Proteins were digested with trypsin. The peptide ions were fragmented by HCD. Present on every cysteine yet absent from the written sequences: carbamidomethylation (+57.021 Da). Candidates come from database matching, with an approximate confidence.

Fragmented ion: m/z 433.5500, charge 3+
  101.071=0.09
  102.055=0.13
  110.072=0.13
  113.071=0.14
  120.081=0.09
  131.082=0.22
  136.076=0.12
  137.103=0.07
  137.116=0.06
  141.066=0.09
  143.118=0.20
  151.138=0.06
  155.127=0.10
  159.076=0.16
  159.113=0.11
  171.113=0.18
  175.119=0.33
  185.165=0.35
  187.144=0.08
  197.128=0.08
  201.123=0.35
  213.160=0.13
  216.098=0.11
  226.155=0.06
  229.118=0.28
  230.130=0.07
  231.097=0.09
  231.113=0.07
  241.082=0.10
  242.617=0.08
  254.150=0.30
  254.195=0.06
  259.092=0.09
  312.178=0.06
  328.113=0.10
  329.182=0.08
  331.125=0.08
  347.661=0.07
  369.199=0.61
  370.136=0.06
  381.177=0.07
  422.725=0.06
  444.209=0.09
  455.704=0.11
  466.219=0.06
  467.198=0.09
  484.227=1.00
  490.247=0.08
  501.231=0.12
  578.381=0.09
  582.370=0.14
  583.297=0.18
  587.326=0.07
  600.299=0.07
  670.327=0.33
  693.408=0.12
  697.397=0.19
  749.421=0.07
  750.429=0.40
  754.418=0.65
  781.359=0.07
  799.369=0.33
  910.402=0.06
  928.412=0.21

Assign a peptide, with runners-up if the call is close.
GTIVEESVN[Deamidated]GHR (confidence 99%)

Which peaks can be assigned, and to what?
102.055 (immonium E), 110.072 (immonium H), 131.082 (a2), 141.066 (b2-H2O), 159.076 (b2), 175.119 (y1), 185.165 (int IV-CO), 201.123 (int VE-CO), 213.160 (int IV), 229.118 (int VE), 231.097 (int EE-CO), 241.082 (int EE-H2O), 242.617 (y4²⁺), 254.150 (b3-H2O), 259.092 (int EE), 312.178 (y2), 369.199 (y3), 455.704 (y8-H2O²⁺), 466.219 (y4-H2O), 467.198 (y4-NH3), 484.227 (y4), 583.297 (y5), 670.327 (y6), 781.359 (y7-H2O), 799.369 (y7), 910.402 (y8-H2O), 928.412 (y8)

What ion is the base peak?
m/z 484.227 corresponds to y4, i.e. the last 4 residues (NGHR), charge 1+.

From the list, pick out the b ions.
b2.